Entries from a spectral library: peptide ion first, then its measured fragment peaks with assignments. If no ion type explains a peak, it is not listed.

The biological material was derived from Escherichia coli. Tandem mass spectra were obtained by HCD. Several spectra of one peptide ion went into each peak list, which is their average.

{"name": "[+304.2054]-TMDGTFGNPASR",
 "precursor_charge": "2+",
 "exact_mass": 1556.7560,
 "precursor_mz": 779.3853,
 "productMz": [158.093, 175.120, 262.151, 305.210, 406.257, 413.214, 430.243, 527.256, 537.295, 601.306, 652.326, 748.367, 770.382, 906.446, 1021.470, 1128.519, 1152.512],
 "i": [170, 711, 67, 203, 217, 346, 343, 91, 122, 148, 351, 161, 301, 999, 266, 182, 331],
 "label": ["y1-17", "y1", "y2", "cleaved tag", "b1", "y4-17", "y4", "y5-17", "b2", "y6", "b3", "y7", "precursor-18^2", "y9", "y10", "b8", "y11"]}
How sure: confident

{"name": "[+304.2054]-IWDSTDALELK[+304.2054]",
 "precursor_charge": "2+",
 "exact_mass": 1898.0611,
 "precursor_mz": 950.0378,
 "productMz": [159.092, 243.134, 305.210, 390.300, 418.295, 451.316, 564.401, 576.379, 604.375, 675.432, 693.444, 719.402, 806.426, 877.572, 907.486, 992.592, 1022.511, 1093.541, 1180.670, 1206.632, 1295.696, 1335.682, 1448.763, 1481.786],
 "i": [63, 27, 381, 179, 999, 530, 241, 59, 136, 25, 133, 338, 42, 126, 27, 41, 268, 191, 124, 128, 78, 155, 81, 193],
 "label": ["W immonium", "LE internal", "cleaved tag", "a1", "b1", "y1", "y2", "a2", "b2", "y3-18", "y3", "b3", "b4", "y5", "b5", "y6", "b6", "b7", "y8", "b8", "y9", "b9", "b10", "y10"]}
How sure: confident

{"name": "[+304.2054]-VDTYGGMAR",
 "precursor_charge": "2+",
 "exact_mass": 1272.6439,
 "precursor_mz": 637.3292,
 "productMz": [104.053, 136.076, 158.092, 175.119, 229.130, 246.157, 305.210, 376.286, 404.279, 434.212, 474.215, 491.236, 519.306, 620.354, 654.303, 755.351, 853.352, 870.378, 897.461],
 "i": [250, 550, 253, 999, 248, 79, 333, 121, 497, 83, 102, 257, 446, 118, 122, 968, 79, 620, 204],
 "label": ["M immonium", "Y immonium", "y1-17", "y1", "y2-17", "y2", "cleaved tag", "a1", "b1", "y4", "y5-17", "y5", "b2", "b3", "y6", "y7", "y8-17", "y8", "b6"]}
How sure: confident

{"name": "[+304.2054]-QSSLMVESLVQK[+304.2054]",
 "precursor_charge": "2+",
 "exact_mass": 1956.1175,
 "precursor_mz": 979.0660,
 "productMz": [101.072, 104.054, 228.135, 305.211, 405.275, 433.271, 451.318, 492.309, 502.298, 520.303, 561.373, 562.351, 579.379, 589.323, 607.336, 678.446, 692.433, 702.410, 720.420, 823.470, 851.462, 878.564, 950.533, 1007.609, 1008.625, 1079.572, 1106.677, 1148.595, 1166.600, 1237.707, 1261.675, 1279.691, 1378.750, 1379.769, 1506.818, 1507.833, 1524.867],
 "i": [82, 102, 77, 337, 103, 999, 718, 73, 80, 243, 94, 198, 284, 163, 288, 212, 102, 142, 445, 79, 595, 176, 316, 156, 85, 287, 139, 173, 202, 114, 151, 132, 125, 148, 69, 86, 161],
 "label": ["Q immonium", "M immonium", "VQ internal", "cleaved tag", "a1", "b1", "y1", "a2", "b2-18", "b2", "y2-18", "y2-17", "y2", "b3-18", "b3", "y3", "a4", "b4-18", "b4", "a5", "b5", "y5", "b6", "y6", "y6 M+1", "b7", "y7", "b8-18", "b8", "y8", "b9-18", "b9", "b10", "b10 M+1", "b11", "y11-17", "y11"]}
How sure: confident

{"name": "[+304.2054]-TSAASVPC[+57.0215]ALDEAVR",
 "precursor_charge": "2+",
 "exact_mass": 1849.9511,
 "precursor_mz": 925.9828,
 "productMz": [175.120, 305.211, 329.128, 345.224, 406.258, 474.269, 493.290, 546.318, 557.241, 564.328, 635.363, 704.376, 722.394, 803.453, 821.463, 916.965, 917.480, 1030.502, 1129.568, 1216.582, 1217.588, 1287.619, 1288.641, 1445.680, 1446.691],
 "i": [655, 352, 99, 246, 371, 877, 231, 96, 208, 260, 337, 219, 419, 311, 411, 113, 226, 999, 83, 103, 128, 224, 224, 283, 350],
 "label": ["y1", "cleaved tag", "PC[+57.0215]A internal", "y3", "b1", "y4", "b2", "b3-18", "PC[+57.0215]ALD internal", "b3", "b4", "b5-18", "b5", "b6-18", "b6", "precursor-18^2", "precursor-17^2", "y9", "y10", "y11", "y11 M+1", "y12", "y12 M+1", "y14", "y14 M+1"]}
How sure: confident

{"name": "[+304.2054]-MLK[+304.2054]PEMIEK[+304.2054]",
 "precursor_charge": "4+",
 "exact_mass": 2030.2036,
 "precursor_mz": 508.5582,
 "productMz": [102.056, 104.053, 305.210, 358.144, 408.257, 436.251, 451.317, 491.321, 549.337, 562.349, 580.360, 604.369, 669.889, 693.445, 824.484],
 "i": [103, 243, 348, 129, 51, 427, 559, 999, 156, 140, 391, 435, 102, 114, 60],
 "label": ["E immonium", "M immonium", "cleaved tag", "PEM internal", "a1", "b1", "y1", "b3^2", "b2", "y2-18", "y2", "b5^2", "b6^2", "y3", "y4"]}
How sure: confident